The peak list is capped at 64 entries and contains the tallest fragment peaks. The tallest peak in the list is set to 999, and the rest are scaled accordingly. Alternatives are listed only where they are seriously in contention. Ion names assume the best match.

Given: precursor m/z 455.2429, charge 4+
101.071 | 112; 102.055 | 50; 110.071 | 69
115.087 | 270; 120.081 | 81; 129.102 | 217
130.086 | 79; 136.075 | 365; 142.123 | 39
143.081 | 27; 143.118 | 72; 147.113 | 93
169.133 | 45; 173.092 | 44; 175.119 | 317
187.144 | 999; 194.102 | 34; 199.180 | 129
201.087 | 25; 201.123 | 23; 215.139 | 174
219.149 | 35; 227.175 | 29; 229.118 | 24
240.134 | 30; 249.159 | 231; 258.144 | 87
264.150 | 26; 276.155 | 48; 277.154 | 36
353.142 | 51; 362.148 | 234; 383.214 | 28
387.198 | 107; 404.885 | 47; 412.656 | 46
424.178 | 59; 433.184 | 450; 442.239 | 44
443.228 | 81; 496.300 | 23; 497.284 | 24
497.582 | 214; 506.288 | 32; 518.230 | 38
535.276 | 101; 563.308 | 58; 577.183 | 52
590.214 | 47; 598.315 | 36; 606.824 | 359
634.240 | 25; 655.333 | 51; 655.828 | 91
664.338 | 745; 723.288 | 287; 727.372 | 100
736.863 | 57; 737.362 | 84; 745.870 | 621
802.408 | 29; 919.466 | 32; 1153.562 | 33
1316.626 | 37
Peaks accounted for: y1 +R at 175.119, y3 +PD at 387.198, y3²⁺ at 194.102, y7 at 727.372, y8²⁺ +R at 442.239, y9²⁺ +K at 506.288, y10²⁺ +N at 563.308, y11²⁺ +S at 606.824, y11³⁺ at 404.885, y12²⁺ +N(deam) at 664.338, y12³⁺ at 443.228, y13²⁺ +Y at 745.870, y13³⁺ at 497.582, y14²⁺ +I at 802.408, y14³⁺ at 535.276, b2 +TL at 215.139, y9-H2O²⁺ at 497.284, y11-NH3²⁺ at 598.315, y12-H2O²⁺ at 655.333, y12-NH3²⁺ at 655.828, y13-H2O²⁺ at 736.863, y13-NH3²⁺ at 737.362, a2 at 187.144, int. LI-CO at 199.180, int. LI at 227.175, int. IY-CO at 249.159, int. IY at 277.154, int. NKRP at 496.300, immonium Y at 136.075
Assignment: TLIYN(deam)SNKRPSGVPDR - 99%
Modified residues: deamidation on N5
Error: -0.4 ppm
Intensity explained: 64%
Observed mass: 1816.942 Da
Residues whose order the peaks leave open: T1-L2, P10-V13, P14-D15

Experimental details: The digesting enzyme was trypsin. The mass spectrometer was Q Exactive HF-X.